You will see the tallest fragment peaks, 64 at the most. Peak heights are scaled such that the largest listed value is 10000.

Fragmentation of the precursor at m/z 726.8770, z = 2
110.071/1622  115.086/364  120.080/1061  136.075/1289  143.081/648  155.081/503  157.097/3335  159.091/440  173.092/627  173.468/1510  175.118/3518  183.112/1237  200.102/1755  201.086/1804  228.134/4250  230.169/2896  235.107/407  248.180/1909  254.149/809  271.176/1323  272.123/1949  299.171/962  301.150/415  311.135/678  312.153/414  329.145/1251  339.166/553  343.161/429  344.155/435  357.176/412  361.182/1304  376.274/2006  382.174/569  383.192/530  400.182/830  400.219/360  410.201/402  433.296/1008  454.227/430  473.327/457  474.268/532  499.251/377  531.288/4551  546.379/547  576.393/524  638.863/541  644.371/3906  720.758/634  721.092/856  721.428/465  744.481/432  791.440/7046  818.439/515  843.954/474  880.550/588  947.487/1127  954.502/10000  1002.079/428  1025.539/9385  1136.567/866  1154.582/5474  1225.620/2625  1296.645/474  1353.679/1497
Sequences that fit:
#1 VGAAEAYFLGIADR | confident, 99%
Chemical formula: C66H101N17O20 | Mass error: -1.0 ppm | Matched intensity: 74% | From protein: Uncharacterized protein (CTHT_0018780, G0S2X0) | Location: 243-256
Assignments: y8 at 954.502, y9 at 1025.539, y7 at 791.440, y10 at 1154.582, y5 at 531.288, b3 at 228.134, y6 at 644.371, y1 at 175.118, b2 at 157.097, y11 at 1225.620, internal AAE at 272.123, internal AE at 201.086, internal GAA at 200.102, y13 at 1353.679, a4 at 271.176, y3 at 361.182, imm Y at 136.075, internal GAAE at 329.145, imm F at 120.080, b4 at 299.171, y10-H2O at 1136.567, internal AA at 143.081, internal AE-CO at 173.092, internal AYF at 382.174, y4 at 474.268, y12 at 1296.645, y3-NH3 at 344.155, internal AAEA at 343.161, internal GIAD at 357.176, internal AY at 235.107, b5-H2O at 410.201, b6 at 499.251, internal AA-CO at 115.086

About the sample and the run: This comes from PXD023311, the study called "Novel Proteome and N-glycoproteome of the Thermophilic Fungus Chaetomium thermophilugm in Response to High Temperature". Species of origin: Thermochaetoides thermophila. Sample details: strain: CGMCC 3.17990; material: mycelium; medium: CCM medium; time: 3 days growth; temperature: 30, 50 and 55 °C mixed in one TMT set; fraction: 13. Proteolytic enzyme: trypsin. How were the spectra acquired? On Q Exactive Plus, using HCD.